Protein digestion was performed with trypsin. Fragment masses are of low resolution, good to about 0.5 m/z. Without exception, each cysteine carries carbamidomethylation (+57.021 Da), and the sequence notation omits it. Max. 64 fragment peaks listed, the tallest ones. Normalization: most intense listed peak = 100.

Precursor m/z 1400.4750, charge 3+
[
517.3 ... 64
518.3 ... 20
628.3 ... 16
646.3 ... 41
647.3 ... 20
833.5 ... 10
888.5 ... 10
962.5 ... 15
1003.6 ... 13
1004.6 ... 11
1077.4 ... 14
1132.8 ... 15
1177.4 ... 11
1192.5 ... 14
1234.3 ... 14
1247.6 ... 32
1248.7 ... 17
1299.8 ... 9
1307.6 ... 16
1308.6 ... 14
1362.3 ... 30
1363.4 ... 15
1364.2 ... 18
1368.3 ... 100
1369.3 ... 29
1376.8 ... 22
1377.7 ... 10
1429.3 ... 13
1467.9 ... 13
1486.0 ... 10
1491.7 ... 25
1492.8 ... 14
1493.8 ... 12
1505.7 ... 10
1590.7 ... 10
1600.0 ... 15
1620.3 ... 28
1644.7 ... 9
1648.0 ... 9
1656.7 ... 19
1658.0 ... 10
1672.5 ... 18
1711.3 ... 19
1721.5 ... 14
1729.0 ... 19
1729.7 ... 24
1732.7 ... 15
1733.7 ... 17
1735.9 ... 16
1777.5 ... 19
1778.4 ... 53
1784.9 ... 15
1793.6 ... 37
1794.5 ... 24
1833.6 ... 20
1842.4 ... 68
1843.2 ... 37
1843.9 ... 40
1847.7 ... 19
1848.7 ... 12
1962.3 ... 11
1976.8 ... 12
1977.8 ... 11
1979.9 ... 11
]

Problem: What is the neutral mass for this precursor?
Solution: Neutral mass: 4198.403 Da; formula: (m/z − 1.00728) × 3.

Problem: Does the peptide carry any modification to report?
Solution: Yes, this peptide carries phosphorylation on S12.

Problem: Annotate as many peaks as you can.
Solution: {"517.3": "y5", "518.3": "y5 isotope", "628.3": "y6-H2O", "646.3": "y6", "647.3": "y6 isotope", "833.5": "b7", "888.5": "y8", "962.5": "b8", "1003.6": "y9", "1077.4": "b9", "1132.8": "y10", "1177.4": "y20(2+)", "1192.5": "b10", "1247.6": "y11", "1248.7": "y11 isotope", "1307.6": "b11", "1308.6": "b11 isotope", "1368.3": "parent-H3PO4(3+)", "1376.8": "y12", "1377.7": "y12 isotope", "1491.7": "y13", "1492.8": "y13 isotope", "1505.7": "b13-H3PO4", "1656.7": "b27(2+)", "1721.5": "b28(2+)", "1729.0": "b29-H3PO4(2+)", "1732.7": "b14", "1733.7": "b14 isotope", "1735.9": "y15", "1777.5": "b29(2+)", "1842.4": "b30(2+)", "1847.7": "b15 or y16-NH3", "1976.8": "b16", "1977.8": "b16 isotope", "1979.9": "y17"}

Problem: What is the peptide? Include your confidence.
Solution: KEDSDEEEDDDS(+79.97)EEDEEDDEDEDEDEDEIEPAAMK
Assignment confidence: probable

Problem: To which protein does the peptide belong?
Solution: Nucleolin (NCL, P19338, Homo sapiens), residues 142 to 176.

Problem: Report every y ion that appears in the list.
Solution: y5, y6, y8, y9, y10, y11, y12, y13, y15, y17 and y20.

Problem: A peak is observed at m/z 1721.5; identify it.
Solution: The peak at m/z 1721.5 comes from b28(2+), that is, the first 28 residues (KEDSDEEEDDDSEEDEEDDEDEDEDEDE), charge 2+.

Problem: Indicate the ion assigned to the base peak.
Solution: Ion: parent-H3PO4(3+). m/z: 1368.3. Corresponds to the whole peptide after loss of phosphoric acid.